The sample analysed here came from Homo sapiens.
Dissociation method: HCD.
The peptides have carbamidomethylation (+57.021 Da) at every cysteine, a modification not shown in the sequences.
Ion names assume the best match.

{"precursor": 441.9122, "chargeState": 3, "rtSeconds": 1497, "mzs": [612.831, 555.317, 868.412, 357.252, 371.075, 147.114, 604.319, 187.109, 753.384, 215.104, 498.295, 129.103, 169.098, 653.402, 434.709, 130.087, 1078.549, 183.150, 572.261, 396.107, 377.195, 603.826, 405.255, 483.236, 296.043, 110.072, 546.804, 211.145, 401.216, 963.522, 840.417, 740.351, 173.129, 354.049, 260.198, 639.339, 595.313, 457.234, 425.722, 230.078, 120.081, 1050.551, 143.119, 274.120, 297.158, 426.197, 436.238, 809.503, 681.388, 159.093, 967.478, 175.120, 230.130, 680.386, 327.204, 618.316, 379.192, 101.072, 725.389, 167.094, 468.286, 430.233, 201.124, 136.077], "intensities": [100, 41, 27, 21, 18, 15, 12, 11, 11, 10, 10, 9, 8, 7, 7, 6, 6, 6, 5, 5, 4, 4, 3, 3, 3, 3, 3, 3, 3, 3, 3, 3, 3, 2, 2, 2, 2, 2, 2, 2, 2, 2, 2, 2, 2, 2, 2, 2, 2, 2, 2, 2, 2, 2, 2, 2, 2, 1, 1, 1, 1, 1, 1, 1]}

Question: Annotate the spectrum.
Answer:
y1+ 147.114
y2+ 260.198
y3+ 357.252
y6+ 653.402
y6++ 327.204
y7+ 809.503
y7++ 405.255
y8++ 498.295
y9++ 555.317
y10++ 612.831
b2+ 215.104
b8+ 967.478
y1-H2O+ 129.103
y1-NH3+ 130.087
y4-NH3+ 468.286
y9-NH3++ 546.804
y10-H2O++ 603.826
y10-NH3++ 604.319
a2+ 187.109
p-NH3+++ 436.238
PA internal 169.098
PL-CO internal 183.150
PL internal 211.145
DN internal 230.078
PAQ internal 297.158
NWR internal 457.234
DNWR internal 572.261
Imm-Q 101.072
Imm-W 159.093

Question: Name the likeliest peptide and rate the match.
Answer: VDNWRPAQPLK (near certain)

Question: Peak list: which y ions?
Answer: y1, y2, y3, y6, y7, y8, y9 and y10.

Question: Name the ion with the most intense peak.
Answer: Peak at m/z 612.831, assigned y10++: the last 10 residues (DNWRPAQPLK), charge 2+.

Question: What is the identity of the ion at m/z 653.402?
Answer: Assignment for m/z 653.402: y6+, i.e. the last 6 residues (PAQPLK), charge 1+.

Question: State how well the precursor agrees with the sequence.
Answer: The calculated value is m/z 441.9104, and the resulting error is +4.0 ppm.